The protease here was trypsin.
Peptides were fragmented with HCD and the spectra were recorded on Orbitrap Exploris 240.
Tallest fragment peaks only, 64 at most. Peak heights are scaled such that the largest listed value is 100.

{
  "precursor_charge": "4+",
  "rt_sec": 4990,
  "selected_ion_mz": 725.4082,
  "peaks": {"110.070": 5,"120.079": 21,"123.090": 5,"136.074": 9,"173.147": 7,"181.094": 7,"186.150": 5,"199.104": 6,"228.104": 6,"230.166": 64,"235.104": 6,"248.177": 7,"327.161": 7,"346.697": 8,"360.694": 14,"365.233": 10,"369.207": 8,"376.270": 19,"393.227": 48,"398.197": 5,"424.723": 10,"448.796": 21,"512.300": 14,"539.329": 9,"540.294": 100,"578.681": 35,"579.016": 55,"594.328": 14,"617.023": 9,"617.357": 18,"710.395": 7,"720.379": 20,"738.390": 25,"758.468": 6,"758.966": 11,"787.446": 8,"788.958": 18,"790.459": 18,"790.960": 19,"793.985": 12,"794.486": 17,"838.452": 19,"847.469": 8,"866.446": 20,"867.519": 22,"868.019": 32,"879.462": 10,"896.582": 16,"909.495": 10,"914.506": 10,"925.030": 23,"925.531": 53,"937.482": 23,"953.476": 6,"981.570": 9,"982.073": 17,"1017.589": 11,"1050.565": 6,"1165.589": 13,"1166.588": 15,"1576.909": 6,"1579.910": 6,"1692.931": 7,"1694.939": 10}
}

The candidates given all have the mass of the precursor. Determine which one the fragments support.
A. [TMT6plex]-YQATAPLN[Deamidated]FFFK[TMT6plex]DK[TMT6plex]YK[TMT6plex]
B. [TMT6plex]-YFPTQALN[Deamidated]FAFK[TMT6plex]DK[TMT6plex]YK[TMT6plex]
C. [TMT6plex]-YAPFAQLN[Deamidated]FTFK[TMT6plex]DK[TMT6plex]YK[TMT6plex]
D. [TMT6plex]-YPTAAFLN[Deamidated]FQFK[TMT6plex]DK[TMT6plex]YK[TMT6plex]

Answer: B
Matching the b and y ions to the spectrum gives 7 for A, 18 for B, 7 for C and 7 for D.

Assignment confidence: 0.99
Peak assignments: imm(F) at 120.08 | imm(Y) at 136.07 | int(PT-H2O) at 181.09 | int(PT) at 199.10 | tag ion at 230.17 | int(PTQ) at 327.16 | a1 at 365.23 | y1 at 376.27 | b1 at 393.23 | int(PTQA) at 398.20 | y3++ at 448.80 | a2 at 512.30 | y2 at 539.33 | b2 at 540.29 | y8+++ at 578.68 | y8+++ iso1 at 579.02 | y9+++ at 617.02 | y9+++ iso1 at 617.36 | a4 at 710.40 | b4-H2O at 720.38 | b4 at 738.39 | y6++ at 758.47 | y7++ at 793.99 | y7++ iso1 at 794.49 | a5 at 838.45 | b5 at 866.45 | y8++ at 867.52 | y8++ iso1 at 868.02 | y3 at 896.58 | a6 at 909.50 | y9++ at 925.03 | b6 at 937.48 | y10++ at 981.57 | y10++ iso1 at 982.07 | b7 at 1050.57 | b8 at 1165.59 | b8 iso1 at 1166.59